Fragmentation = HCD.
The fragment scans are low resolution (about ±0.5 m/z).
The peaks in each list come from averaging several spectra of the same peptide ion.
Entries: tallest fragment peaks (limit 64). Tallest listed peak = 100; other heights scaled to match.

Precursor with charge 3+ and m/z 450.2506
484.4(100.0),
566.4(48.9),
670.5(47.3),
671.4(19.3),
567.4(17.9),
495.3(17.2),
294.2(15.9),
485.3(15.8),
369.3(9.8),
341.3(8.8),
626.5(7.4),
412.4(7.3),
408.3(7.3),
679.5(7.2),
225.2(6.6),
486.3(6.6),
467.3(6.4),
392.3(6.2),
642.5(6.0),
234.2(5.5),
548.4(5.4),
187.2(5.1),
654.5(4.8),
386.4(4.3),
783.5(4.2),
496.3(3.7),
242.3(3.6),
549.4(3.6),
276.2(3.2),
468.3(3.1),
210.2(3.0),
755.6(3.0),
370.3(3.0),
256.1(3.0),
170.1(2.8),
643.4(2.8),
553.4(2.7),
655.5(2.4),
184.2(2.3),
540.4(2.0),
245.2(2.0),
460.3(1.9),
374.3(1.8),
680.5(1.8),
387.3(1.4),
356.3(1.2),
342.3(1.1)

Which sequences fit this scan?
RIVDWLASNFK (secure)

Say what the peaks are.
ion	m/z
a2	242.3
y2-H2O	276.2
y2	294.2
a3	341.3
b3	369.3
b3 isotope	370.3
b6²⁺	392.3
y3	408.3
b4-NH3	467.3
b4	484.4
b4 isotope	485.3
y4	495.3
y4 isotope	496.3
y9²⁺	540.4
y5-H2O	548.4
y5	566.4
y5 isotope	567.4
b5	670.5
b5 isotope	671.4
y6	679.5
y6 isotope	680.5
b6	783.5

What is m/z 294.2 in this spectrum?
m/z 294.2 is y2: the last 2 residues (FK), charge 1+.